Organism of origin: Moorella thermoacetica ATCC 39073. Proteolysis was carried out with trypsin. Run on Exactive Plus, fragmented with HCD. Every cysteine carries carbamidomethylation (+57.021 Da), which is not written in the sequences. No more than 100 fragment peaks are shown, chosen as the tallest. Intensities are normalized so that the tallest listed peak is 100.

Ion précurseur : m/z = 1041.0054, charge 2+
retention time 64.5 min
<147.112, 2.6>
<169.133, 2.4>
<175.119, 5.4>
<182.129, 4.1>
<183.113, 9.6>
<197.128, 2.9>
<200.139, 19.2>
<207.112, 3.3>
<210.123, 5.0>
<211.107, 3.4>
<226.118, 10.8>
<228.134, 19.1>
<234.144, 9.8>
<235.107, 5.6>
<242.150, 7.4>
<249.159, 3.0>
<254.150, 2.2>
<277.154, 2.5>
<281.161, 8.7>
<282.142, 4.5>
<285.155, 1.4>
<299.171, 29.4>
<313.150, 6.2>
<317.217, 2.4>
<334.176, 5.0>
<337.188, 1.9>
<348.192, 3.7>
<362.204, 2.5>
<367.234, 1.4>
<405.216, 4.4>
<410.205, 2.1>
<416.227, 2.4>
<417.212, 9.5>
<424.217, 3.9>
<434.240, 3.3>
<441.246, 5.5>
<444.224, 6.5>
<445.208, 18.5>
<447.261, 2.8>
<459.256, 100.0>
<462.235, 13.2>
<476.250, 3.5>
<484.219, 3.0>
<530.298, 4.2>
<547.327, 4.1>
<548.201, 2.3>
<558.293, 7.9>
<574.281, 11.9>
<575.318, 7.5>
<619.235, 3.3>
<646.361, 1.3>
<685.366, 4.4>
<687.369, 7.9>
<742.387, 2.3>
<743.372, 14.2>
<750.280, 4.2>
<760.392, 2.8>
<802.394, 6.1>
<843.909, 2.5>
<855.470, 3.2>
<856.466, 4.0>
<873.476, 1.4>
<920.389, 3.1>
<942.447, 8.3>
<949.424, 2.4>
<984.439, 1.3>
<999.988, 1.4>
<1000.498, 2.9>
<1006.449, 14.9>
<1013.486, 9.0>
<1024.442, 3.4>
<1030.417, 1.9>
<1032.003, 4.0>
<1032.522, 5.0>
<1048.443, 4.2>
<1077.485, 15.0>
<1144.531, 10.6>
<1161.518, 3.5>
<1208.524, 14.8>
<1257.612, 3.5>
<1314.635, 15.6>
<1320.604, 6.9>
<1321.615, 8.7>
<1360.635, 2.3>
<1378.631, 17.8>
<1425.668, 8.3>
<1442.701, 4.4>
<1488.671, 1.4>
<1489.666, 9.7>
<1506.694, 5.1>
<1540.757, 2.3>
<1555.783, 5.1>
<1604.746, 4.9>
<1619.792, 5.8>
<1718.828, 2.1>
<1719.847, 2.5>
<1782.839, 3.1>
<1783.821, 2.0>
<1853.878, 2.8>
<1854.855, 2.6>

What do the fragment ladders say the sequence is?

Precursor record: m/z 1041.0054 | charge 2+ | neutral mass 2079.996 Da.

The y ions, taken from the C-terminus, build up from water plus a proton (19.018):
y1 147.112: +128.094 = K
y2 234.144: +87.032 = S
y3 362.204: +128.060 = Q
y4 459.256: +97.052 = P
y5 574.281: +115.025 = D
y6 687.369: +113.088 = L/I
y7 802.394: +115.025 = D
y8 949.424: +147.030 = M(+15.99)
y9 1006.449: +57.025 = G
y10 1077.485: +71.036 = A
y11 1208.524: +131.039 = M
y12 1321.615: +113.091 = L/I
y13 1378.631: +57.016 = G
y14 1506.694: +128.063 = Q
y15 1619.792: +113.098 = L/I
y16 1782.839: +163.047 = Y
y17 1853.878: +71.039 = A
Step from the last y ion to MH+: 227.13 = a gap (could be A + R, or L/I + N, or Q + V, in either order)

b ladder, read from the N-terminal end, beginning with a proton (1.007):
b2 228.134: +227.127 = a gap (could be A + R, or L/I + N, or Q + V, in either order)
b3 299.171: +71.037 = A
b4 462.235: +163.064 = Y
b5 575.318: +113.083 = L/I
b7 760.392: +185.074 = a gap (could be A + N, or G + Q, in either order)
b8 873.476: +113.084 = L/I

What the steps support is [227.127]AYLQGLMAGM[Oxidation]DLDPQSK; they leave the rest open. L = Leu or Ile.

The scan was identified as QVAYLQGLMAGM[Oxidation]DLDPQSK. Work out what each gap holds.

227.127: QV, 227.127 by calculation
Whole peptide: calculated 2079.997 Da, measured 2079.996.

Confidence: 0.99
Marked peaks: y1 at 147.112; a2 at 200.139; int AY-CO at 207.112; b2-H2O at 210.123; b2-NH3 at 211.107; int PQ at 226.118; b2 at 228.134; y2 at 234.144; int AY at 235.107; int LQ at 242.150; int YL-CO at 249.159; int YL at 277.154; b3-H2O at 281.161; b3-NH3 at 282.142; b3 at 299.171; int PQS at 313.150; int VAY at 334.176; int AYL at 348.192; y3 at 362.204; int YLQ at 405.216; a4 at 434.240; y4-H2O at 441.246; b4-H2O at 444.224; b4-NH3 at 445.208; int VAYL at 447.261; y4 at 459.256; b4 at 462.235; int AYLQ at 476.250; a5 at 547.327; b5-NH3 at 558.293; y5 at 574.281; b5 at 575.318; b6-H2O at 685.366; y6 at 687.369; b7-H2O at 742.387; b7-NH3 at 743.372; b7 at 760.392; y7 at 802.394; b8-H2O at 855.470; b8 at 873.476; y9-CH4SO at 942.447; y8 at 949.424; y9 at 1006.449; y10-CH4SO at 1013.486; precursor-H2O++ at 1032.003; y10 at 1077.485; y11-CH4SO at 1144.531; y11 at 1208.524; y12-CH4SO at 1257.612; y13-CH4SO at 1314.635; y12 at 1321.615; y13-H2O at 1360.635; y13 at 1378.631; y14-CH4SO at 1442.701; y14-H2O at 1488.671; y14-NH3 at 1489.666; y14 at 1506.694; y15-CH4SO at 1555.783; b15-H2O at 1604.746; y15 at 1619.792; y16 at 1782.839; y17 at 1853.878